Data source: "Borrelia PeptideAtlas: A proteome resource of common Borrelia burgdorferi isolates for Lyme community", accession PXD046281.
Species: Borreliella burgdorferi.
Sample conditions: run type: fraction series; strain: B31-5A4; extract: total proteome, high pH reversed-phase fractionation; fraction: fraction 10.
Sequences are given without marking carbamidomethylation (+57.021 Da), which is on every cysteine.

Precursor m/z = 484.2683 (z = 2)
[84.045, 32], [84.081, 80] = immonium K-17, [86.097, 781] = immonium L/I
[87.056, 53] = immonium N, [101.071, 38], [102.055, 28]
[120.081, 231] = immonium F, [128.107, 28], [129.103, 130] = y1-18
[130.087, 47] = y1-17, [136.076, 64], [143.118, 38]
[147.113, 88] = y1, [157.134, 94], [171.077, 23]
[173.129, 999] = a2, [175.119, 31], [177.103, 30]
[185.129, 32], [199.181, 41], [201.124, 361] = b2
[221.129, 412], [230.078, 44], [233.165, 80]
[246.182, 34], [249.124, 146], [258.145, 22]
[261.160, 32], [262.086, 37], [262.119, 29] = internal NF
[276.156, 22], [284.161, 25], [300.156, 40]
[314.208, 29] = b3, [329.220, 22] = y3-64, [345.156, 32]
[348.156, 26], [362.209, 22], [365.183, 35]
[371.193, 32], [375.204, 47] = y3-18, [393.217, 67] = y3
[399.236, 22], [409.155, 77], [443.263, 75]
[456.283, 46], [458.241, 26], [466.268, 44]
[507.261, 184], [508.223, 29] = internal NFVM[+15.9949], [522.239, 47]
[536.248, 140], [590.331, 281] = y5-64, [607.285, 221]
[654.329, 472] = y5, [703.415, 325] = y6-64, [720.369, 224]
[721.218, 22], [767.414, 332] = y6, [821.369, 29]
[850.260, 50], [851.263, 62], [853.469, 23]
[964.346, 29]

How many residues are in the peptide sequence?
8 residues.

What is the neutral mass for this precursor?
966.522 Da, found by subtracting 1.00728 from the m/z and multiplying the difference by 2.

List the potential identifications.
ISLNFVM[+15.9949]K
Reliability: probable

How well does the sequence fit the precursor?
Calculated m/z 484.2677 implies an error of +1.2 ppm.